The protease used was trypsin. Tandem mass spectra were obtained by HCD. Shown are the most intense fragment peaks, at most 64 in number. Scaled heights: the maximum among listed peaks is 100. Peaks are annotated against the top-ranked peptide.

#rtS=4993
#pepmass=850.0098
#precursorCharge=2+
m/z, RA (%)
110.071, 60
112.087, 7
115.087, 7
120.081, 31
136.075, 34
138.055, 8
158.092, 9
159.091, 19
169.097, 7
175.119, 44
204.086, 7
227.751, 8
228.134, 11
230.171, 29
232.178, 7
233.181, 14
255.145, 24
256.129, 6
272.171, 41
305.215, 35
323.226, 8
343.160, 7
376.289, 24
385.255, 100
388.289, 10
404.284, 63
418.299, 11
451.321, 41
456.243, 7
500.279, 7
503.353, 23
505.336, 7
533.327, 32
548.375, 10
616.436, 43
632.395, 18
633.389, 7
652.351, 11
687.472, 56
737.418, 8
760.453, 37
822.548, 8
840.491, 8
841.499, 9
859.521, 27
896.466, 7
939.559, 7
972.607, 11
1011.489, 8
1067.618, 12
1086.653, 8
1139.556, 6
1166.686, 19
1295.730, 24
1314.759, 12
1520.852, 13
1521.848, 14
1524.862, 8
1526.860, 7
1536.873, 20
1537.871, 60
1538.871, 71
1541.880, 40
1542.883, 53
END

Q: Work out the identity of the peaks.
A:
175.119: y1 +R
272.171: y2 +P
385.255: y3 +I
500.279: y4 +D
840.491: y7 +LNI
939.559: y8 +V
1067.618: y9 +Q
1166.686: y10 +V
1295.730: y11 +E
404.284: b1 +[+304.2071]-V
533.327: b2 +E
632.395: b3 +V
760.453: b4 +Q
859.521: b5 +V
972.607: b6 +L
1086.653: b7 +N
1314.759: b9 +ID
158.092: y1-NH3
255.145: y2-NH3
376.289: a1
505.336: a2
841.499: parent-NH3(2+)
343.160: internal-NID
456.243: internal-EVQV
112.087: R-NH3 immonium
305.215: intact tag

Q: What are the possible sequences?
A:
1. [+304.2071]-VEVQVLNIDIPR, secure

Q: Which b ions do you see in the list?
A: b1, b2, b3, b4, b5, b6, b7 and b9.

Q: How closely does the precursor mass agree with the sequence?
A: The calculated m/z equals 850.0073; accordingly, the error equals +2.9 ppm.

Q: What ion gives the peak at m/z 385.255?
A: That's y3 at m/z 385.255, in other words the last 3 residues (IPR), charge 1+.

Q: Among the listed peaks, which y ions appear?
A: y1, y2, y3, y4, y7, y8, y9, y10 and y11.